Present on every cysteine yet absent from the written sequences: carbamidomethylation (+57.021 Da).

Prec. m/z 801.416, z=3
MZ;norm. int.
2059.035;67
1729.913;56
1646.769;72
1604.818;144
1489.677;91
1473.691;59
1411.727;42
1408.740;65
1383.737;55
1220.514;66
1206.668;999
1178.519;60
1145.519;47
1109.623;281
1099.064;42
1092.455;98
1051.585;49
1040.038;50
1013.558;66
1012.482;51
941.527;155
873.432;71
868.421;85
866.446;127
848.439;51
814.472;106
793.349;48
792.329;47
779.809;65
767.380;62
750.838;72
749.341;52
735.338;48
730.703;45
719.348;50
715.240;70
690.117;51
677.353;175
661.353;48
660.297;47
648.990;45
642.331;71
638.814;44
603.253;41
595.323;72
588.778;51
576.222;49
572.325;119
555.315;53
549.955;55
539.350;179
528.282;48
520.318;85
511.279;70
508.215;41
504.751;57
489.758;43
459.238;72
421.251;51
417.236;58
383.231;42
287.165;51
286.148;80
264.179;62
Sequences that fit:
1) LGHLVCSVQSDPPAQLQLFHR: confident
Modified residues: only the fixed ones; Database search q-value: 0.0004; Taxon: Mus musculus; Measured neutral mass: 2401.226 Da; Order not shown by the fragments: L1-L4, C6-S7, P13-A14, Q15-Q17, F19-R21
Labelled peaks:
1206.668 → y10
1109.623 → y9
941.527 → y7
866.446 → b8
572.325 → y4
520.318 → b5
459.238 → y3
595.323 → y10-NH3²⁺
1408.740 → y12
767.380 → b7
555.315 → y9²⁺
421.251 → b4
848.439 → b8-H2O
661.353 → y11²⁺
638.814 → b12-NH3²⁺

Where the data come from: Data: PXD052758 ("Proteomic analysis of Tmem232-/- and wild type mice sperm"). The sample comes from Mus musculus. Sample conditions: material: sperm from caudal epididymis; time: 8 weeks old; multiplexed genotypes: Tmem232 knockout and wild type. Proteins were proteolysed with trypsin. The spectra were recorded on timsTOF Pro. The peak lists were processed by MaxQuant, which moves fragments of known charge to their 1+ m/z.